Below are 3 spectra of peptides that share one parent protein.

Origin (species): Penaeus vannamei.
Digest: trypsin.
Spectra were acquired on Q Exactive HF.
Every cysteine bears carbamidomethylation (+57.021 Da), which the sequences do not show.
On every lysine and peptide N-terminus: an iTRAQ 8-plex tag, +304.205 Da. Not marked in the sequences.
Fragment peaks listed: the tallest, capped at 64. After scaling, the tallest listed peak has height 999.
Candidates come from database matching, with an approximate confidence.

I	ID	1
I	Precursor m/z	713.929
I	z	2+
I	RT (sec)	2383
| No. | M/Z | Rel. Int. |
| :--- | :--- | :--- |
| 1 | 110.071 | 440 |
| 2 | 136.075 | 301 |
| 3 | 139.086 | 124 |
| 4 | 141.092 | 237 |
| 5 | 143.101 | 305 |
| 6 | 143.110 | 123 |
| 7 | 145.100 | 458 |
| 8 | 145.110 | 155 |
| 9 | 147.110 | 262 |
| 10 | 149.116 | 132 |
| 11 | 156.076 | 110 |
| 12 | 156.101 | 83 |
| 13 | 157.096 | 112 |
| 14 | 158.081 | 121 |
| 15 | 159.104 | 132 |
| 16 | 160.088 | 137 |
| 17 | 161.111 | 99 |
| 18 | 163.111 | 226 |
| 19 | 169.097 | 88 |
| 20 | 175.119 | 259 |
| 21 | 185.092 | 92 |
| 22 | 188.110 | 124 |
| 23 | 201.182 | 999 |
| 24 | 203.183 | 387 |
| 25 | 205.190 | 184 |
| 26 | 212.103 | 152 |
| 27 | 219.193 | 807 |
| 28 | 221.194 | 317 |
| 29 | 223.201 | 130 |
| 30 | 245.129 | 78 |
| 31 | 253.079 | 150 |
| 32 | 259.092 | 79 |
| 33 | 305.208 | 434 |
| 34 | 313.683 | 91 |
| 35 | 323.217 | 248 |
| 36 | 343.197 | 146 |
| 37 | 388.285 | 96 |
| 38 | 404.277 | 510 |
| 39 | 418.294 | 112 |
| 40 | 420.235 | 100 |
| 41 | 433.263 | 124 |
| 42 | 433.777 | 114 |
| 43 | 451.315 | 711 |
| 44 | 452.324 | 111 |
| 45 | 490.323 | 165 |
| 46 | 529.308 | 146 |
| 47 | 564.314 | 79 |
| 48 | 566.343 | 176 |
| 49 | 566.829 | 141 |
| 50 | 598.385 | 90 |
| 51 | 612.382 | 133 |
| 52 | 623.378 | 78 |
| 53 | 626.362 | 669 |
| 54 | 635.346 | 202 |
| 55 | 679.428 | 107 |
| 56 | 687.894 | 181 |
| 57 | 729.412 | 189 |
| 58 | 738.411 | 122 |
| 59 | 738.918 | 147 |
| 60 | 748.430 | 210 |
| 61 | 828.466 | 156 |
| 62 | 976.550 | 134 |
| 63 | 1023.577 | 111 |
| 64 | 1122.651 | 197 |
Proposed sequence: VCAIIDK (confidence 99%)
Labelled peaks:
| m/z | ion |
|---|---|
| 451.315 | y(1) |
| 404.277 | b(1) |
| 748.430 | b(4) |
| 635.346 | b(3) |
| 566.343 | y(2) |
| 976.550 | b(6) |
| 1023.577 | y(6) |
| 679.428 | y(3) |
| 564.314 | b(2) |

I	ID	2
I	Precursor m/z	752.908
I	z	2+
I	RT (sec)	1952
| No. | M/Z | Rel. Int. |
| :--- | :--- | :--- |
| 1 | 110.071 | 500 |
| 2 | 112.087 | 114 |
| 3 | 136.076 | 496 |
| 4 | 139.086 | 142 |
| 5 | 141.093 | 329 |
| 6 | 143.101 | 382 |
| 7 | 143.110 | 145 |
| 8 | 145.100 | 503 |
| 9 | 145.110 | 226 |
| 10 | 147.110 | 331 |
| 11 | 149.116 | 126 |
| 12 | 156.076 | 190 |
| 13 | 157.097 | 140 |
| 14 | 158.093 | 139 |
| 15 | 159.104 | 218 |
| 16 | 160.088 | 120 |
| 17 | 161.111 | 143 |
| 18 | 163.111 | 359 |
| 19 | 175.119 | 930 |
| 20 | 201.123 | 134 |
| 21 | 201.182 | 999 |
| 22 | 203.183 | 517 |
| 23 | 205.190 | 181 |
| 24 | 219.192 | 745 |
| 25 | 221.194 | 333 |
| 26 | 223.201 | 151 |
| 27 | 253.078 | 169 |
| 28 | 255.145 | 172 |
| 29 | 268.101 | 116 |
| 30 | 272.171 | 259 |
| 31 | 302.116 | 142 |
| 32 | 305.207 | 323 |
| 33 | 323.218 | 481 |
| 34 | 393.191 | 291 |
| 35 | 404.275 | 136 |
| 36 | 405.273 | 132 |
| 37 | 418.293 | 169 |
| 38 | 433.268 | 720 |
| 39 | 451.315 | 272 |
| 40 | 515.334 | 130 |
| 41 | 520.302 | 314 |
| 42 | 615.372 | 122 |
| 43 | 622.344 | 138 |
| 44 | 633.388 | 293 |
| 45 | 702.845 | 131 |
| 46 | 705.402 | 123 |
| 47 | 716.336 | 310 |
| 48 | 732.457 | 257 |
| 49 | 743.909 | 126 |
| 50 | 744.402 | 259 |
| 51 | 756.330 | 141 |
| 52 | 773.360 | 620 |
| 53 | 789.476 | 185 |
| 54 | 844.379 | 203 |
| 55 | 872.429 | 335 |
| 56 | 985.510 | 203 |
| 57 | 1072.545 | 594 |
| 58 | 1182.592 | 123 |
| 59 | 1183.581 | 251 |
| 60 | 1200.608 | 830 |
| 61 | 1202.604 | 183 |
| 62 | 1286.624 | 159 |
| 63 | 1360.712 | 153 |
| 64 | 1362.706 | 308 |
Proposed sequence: QSLVGPPESMR (confidence 99%)
Labelled peaks:
| m/z | ion |
|---|---|
| 175.119 | y(1) |
| 433.268 | b(1) |
| 773.360 | y(7) |
| 1072.545 | y(10) |
| 872.429 | y(8) |
| 520.302 | b(2) |
| 716.336 | y(6) |
| 633.388 | b(3) |
| 393.191 | y(3) |
| 744.402 | p-NH3^2 |
| 732.457 | b(4) |
| 985.510 | y(9) |
| 789.476 | b(5) |
| 756.330 | y(7)-NH3 |
| 158.093 | y(1)-NH3 |
| 405.273 | a(1) |
| 743.909 | p-H2O^2 |
| 615.372 | b(3)-H2O |
| 112.087 | immonium R-NH3 |

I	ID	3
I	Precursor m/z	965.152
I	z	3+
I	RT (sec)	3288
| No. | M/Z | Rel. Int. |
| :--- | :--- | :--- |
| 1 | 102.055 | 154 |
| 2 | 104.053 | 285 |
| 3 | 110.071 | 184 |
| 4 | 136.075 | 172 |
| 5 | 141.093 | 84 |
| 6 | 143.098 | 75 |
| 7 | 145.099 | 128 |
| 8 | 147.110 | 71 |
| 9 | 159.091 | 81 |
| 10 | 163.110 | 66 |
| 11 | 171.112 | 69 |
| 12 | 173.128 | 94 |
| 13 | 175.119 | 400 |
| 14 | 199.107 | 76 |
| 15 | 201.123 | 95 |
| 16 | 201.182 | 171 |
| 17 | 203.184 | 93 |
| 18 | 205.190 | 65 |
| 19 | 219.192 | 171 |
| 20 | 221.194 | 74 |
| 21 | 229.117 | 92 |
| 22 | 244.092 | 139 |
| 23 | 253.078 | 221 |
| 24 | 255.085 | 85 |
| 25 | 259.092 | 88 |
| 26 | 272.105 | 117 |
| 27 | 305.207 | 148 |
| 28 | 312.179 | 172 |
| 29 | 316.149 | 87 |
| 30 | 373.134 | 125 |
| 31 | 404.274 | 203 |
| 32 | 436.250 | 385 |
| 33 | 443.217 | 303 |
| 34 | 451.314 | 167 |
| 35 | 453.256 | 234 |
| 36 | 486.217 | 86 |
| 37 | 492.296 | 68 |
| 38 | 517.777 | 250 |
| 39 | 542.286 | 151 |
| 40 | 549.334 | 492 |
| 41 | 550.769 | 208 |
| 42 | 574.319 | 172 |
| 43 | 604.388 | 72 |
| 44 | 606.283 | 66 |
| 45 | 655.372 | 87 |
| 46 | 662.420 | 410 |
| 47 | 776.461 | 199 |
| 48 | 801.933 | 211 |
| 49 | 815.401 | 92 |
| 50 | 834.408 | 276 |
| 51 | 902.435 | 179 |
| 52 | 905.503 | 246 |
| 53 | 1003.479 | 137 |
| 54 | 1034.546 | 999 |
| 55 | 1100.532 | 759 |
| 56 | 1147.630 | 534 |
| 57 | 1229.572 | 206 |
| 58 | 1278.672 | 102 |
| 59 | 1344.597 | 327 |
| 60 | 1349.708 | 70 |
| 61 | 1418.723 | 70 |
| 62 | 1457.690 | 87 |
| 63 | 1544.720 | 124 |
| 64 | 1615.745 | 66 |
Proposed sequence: MIINEEIMASLDEPTSCLVMHR (confidence 99%)
Labelled peaks:
| m/z | ion |
|---|---|
| 1034.546 | b(6) |
| 1100.532 | y(9) |
| 1147.630 | b(7) |
| 549.334 | b(2) |
| 662.420 | b(3) |
| 175.119 | y(1) |
| 436.250 | b(1) |
| 1344.597 | y(11) |
| 443.217 | y(3) |
| 104.053 | immonium M |
| 905.503 | b(5) |
| 550.769 | y(9)^2 |
| 1229.572 | y(10) |
| 776.461 | b(4) |
| 110.071 | immonium H |
| 902.435 | y(7) |
| 312.179 | y(2) |
| 102.055 | immonium E |
| 542.286 | y(4) |
| 244.092 | internal-NE |
| 1003.479 | y(8) |
| 373.134 | internal-NEE |
| 1544.720 | y(13) |
| 1278.672 | b(8) |
| 201.123 | internal-SL |
| 173.128 | internal-SL-CO |
| 229.117 | internal-LD |
| 815.401 | y(6) |
| 259.092 | internal-EE |
| 655.372 | y(5) |
| 1457.690 | y(12) |
| 316.149 | internal-SLD |
| 486.217 | internal-INEE |
| 199.107 | internal-PT |
| 1349.708 | b(9) |
| 1418.723 | b(10)-H2O |
| 171.112 | internal-PT-CO |
| 606.283 | y(10)-H2O^2 |
| 1615.745 | y(14) |

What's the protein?
Eukaryotic translation initiation factor 3 subunit C (C7M84_004867, A0A423TJI5).

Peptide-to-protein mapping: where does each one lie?
VCAIIDK (168-174), QSLVGPPESMR (402-412), MIINEEIMASLDEPTSCLVMHR (503-524).

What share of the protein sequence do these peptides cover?
Residue count: 40 covered of 590 total (7%).